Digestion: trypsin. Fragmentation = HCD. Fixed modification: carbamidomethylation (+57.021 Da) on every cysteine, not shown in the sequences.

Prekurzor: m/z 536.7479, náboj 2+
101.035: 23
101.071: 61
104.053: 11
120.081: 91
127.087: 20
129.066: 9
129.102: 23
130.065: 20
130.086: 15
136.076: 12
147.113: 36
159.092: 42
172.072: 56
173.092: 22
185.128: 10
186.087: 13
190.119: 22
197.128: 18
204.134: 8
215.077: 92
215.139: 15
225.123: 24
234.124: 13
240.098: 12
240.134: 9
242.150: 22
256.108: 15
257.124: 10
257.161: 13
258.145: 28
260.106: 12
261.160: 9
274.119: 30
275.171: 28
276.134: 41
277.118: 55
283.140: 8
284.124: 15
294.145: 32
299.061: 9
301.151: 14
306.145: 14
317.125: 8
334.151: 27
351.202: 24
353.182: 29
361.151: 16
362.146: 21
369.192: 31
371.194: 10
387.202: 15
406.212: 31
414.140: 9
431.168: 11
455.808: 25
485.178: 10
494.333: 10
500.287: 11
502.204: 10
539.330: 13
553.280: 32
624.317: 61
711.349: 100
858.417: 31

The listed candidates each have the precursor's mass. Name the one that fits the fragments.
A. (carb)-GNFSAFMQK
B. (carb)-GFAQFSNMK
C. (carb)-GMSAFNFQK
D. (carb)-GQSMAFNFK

Option: A; peptide: (carb)-GNFSAFMQK.

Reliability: very high, 99%
Explained peaks: 101.035 -> b1 | 101.071 -> imm(Q) | 104.053 -> imm(M) | 120.081 -> imm(F) | 129.102 -> y1-H2O | 130.086 -> y1-NH3 | 147.113 -> y1 | 215.077 -> b2 | 257.161 -> y2-H2O | 258.145 -> y2-NH3 | 260.106 -> int. MQ | 275.171 -> y2 | 306.145 -> int. FSA | 334.151 -> a3 | 362.146 -> b3 | 406.212 -> y3 | 431.168 -> b4-H2O | 502.204 -> b5-H2O | 553.280 -> y4 | 624.317 -> y5 | 711.349 -> y6 | 858.417 -> y7